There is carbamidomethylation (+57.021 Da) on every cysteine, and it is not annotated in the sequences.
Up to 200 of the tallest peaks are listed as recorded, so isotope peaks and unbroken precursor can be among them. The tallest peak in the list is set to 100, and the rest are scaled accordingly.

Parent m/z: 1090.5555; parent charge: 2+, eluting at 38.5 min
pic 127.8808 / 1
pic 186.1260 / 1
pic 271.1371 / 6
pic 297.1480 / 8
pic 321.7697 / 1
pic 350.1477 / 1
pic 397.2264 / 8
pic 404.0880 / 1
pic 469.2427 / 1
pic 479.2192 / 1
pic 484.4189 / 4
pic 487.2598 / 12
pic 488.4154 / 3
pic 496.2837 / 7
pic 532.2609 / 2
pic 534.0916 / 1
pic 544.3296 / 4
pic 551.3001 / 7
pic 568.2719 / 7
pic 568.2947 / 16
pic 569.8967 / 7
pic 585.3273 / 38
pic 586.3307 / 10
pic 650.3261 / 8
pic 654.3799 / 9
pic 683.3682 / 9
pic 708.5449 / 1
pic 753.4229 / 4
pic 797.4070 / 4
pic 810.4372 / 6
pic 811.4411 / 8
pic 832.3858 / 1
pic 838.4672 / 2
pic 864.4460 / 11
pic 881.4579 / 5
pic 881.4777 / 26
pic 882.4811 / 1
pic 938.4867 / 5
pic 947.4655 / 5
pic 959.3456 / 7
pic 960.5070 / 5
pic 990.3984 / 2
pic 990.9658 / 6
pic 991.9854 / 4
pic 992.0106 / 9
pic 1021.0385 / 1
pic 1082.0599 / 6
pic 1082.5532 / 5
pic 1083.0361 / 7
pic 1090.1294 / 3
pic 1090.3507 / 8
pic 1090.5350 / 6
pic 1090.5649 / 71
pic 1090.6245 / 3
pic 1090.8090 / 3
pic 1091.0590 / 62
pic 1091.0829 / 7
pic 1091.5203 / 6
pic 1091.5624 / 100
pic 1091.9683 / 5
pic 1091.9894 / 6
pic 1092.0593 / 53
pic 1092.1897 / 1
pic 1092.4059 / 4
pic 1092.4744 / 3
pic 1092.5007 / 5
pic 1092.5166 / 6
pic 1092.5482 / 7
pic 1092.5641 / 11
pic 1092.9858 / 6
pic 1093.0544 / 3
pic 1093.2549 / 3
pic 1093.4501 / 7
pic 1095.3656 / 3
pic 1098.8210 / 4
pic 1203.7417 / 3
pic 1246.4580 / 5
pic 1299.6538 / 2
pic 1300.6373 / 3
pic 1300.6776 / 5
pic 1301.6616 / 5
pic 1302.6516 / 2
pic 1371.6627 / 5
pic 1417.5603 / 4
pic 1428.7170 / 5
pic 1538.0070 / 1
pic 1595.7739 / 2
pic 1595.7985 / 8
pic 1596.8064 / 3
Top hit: [Carbamyl]-VKATAAPAGAPPQPQDLEFTK
Certainty: 25%
Also possible: something else 75%
Fragment matches: 1091.5624 -> p++ iso2, 1090.5649 -> p++, 1091.0590 -> p++ iso1, 1092.0593 -> p++ iso3, 585.3273 -> b6, 881.4777 -> b10, 568.2947 -> b6-NH3, 864.4460 -> b10-NH3, 586.3307 -> b6 iso1, 650.3261 -> y11++, 1595.7985 -> y15, 496.2837 -> b5-H2O, 1082.0599 -> p-NH3++, 810.4372 -> b9, 1082.5532 -> p-NH3++ iso1, 960.5070 -> b11-H2O, 1300.6776 -> b14, 753.4229 -> b8, 1596.8064 -> y15 iso1, 1299.6538 -> y11, 882.4811 -> b10 iso1

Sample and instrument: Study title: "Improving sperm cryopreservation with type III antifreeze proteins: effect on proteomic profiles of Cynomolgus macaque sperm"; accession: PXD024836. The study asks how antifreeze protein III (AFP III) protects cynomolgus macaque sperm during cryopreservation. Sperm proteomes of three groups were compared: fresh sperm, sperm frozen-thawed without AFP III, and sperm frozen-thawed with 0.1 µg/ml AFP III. Washed sperm were sonicated in lysis buffer, and protein was quantified by BCA and digested with trypsin. Peptides were separated on a 25 cm C18 column with a nanoElute UHPLC and analysed label-free on a timsTOF Pro in PASEF mode. Recorded for this sample: organism: Macaca fascicularis; material: sperm. enzyme=trypsin. The data come from timsTOF Pro.